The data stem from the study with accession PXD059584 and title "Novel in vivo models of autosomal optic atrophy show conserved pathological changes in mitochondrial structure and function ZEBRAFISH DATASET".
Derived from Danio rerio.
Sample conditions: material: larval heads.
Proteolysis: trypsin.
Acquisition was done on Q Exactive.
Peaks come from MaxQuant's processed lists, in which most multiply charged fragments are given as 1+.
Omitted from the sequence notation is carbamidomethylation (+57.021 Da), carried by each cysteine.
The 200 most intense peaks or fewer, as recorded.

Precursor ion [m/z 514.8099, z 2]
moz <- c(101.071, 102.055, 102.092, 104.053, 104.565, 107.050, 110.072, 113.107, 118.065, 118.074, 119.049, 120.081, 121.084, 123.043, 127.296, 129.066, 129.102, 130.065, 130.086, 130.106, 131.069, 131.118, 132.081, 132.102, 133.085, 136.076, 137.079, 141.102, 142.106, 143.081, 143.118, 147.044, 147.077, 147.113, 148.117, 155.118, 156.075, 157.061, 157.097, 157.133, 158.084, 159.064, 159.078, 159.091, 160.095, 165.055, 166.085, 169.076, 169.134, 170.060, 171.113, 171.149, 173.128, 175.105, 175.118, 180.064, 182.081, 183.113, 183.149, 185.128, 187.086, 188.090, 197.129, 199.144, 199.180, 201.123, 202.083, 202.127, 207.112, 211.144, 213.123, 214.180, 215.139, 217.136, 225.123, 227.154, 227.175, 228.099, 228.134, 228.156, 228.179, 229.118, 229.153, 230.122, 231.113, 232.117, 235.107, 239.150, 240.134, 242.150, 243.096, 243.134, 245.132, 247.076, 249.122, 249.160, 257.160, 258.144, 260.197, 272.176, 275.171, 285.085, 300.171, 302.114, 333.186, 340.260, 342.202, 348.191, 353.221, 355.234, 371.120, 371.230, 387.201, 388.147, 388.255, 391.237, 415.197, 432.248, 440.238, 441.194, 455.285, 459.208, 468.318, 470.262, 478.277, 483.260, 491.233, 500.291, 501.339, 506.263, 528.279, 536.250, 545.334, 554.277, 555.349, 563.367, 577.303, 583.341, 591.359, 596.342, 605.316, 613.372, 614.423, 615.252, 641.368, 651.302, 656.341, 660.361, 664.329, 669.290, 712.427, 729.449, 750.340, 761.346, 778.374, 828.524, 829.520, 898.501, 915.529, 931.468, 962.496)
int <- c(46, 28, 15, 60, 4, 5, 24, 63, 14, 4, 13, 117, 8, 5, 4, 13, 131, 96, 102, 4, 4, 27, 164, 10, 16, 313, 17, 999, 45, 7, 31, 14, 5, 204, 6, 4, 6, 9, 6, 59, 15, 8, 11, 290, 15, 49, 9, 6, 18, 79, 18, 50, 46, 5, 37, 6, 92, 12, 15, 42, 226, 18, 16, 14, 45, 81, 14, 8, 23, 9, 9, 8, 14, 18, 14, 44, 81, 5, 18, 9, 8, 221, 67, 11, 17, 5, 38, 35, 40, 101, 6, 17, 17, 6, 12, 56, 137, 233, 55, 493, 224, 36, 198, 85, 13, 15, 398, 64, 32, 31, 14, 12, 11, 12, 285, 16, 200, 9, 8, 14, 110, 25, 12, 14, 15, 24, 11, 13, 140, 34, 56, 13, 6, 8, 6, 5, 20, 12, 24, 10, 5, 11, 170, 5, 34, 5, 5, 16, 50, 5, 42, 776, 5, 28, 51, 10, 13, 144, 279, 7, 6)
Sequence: LWDLLLQK [0.99]
Calculated mass: 1027.6066 Da; Error: -1.3 ppm; Bond coverage: 7 of 7; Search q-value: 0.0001; Taxon: Danio rerio
Fragment assignments:
mz,ion
147.11,y1
275.17,y2
388.26,y3
501.34,y4
614.42,y5
729.45,y6
915.53,y7
300.17,b2
415.20,b3
528.28,b4
641.37,b5
129.10,y1-18
130.09,y1-17
257.16,y2-18
258.14,y2-17
371.23,y3-17
712.43,y6-17
898.50,y7-17
272.18,a2
387.20,a3
613.37,a5
199.18,int LL-28
201.12,int DL-28
227.18,int LL
229.12,int DL
242.15,int LQ
302.11,int WD
340.26,int LLL
342.20,int DLL
355.23,int LLQ
455.29,int DLLL
468.32,int LLLQ
101.07,immonium Q
159.09,immonium W
130.11,y1-18+i
148.12,y1+i
160.10,immonium W+i
202.13,int DL-28+i
230.12,int DL+i